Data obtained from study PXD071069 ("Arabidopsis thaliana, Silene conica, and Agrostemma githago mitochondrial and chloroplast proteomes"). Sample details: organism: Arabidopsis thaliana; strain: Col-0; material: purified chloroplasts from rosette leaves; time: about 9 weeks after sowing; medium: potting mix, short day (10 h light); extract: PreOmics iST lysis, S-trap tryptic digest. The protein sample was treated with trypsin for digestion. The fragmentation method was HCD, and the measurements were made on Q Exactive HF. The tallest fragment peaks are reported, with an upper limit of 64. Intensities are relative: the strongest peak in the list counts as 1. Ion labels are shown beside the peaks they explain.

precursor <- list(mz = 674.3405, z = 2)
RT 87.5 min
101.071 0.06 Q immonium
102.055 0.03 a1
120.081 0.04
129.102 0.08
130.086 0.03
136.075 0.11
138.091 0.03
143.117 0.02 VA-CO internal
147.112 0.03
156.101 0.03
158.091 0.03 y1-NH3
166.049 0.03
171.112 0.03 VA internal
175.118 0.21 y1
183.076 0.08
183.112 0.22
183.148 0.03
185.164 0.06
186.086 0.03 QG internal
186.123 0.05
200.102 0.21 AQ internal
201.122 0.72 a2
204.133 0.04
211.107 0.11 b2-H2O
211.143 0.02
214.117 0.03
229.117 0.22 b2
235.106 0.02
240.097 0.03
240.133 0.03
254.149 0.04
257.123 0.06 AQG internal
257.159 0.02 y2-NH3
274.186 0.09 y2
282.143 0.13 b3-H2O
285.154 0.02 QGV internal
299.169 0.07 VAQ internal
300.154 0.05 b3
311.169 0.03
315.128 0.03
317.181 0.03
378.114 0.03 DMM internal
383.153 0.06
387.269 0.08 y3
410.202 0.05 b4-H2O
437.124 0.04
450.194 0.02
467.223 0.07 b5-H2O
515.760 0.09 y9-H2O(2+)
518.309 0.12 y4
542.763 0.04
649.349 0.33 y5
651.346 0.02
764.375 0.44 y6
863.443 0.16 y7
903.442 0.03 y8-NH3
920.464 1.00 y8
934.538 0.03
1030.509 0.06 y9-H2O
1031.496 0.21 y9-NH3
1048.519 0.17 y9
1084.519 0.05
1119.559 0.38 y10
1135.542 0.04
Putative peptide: EVAQGVDMMIVR
Match probability: 99%
PTMs: none
Formula: C56H98N16O18S2
Share of listed intensity explained: 79%
Bonds covered: 10 of 11
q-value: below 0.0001
Neutral mass: 1346.666 Da
Order taken from the database: E1-V2